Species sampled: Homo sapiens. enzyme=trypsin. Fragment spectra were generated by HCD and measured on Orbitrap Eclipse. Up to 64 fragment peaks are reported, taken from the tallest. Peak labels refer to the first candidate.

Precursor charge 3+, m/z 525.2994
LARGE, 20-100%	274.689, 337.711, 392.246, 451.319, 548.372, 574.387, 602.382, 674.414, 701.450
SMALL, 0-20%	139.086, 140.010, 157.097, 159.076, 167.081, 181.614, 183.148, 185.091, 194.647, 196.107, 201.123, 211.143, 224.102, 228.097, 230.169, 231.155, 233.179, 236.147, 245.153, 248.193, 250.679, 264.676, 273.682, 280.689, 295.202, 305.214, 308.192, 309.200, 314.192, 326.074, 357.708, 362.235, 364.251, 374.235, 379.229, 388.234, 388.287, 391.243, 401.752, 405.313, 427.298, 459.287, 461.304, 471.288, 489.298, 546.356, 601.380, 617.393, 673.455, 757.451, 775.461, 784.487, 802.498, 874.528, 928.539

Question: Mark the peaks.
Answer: int(TG) (159.076) | int(PL-CO) (183.148) | int(VT) (201.123) | int(PL) (211.143) | y2 2+ (274.689) | cleaved tag (305.214) | y3-H3PO4 2+ (309.200) | int(TGS[+79.9663]) (326.074) | y4-H3PO4 2+ (337.711) | a1 (364.251) | y5-H3PO4 2+ (388.234) | b1 (392.246) | y1 (451.319) | a2 (461.304) | b2-H2O (471.288) | b2 (489.298) | y2 (548.372) | a3 (574.387) | b3 (602.382) | y3-H3PO4 (617.393) | a4 (673.455) | y4-H3PO4 (674.414) | b4 (701.450) | y5-H3PO4 (775.461) | b5-H2O (784.487) | b5 (802.498) | y6-H3PO4 (874.528) | b7-H3PO4 (928.539)

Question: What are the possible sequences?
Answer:
1) [+304.2071]-SPLVTGS[+79.9663]PK[+304.2071] (0.99)

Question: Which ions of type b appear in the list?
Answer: b1, b2, b3, b4 and b5.

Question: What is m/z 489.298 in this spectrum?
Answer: m/z 489.298 is assigned as b2, that is, the first 2 residues (SP), charge 1+.

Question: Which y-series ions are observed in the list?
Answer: y1 and y2.

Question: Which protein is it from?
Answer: Transcriptional activator MN1 (MN1, Q10571), residues 1075 to 1083.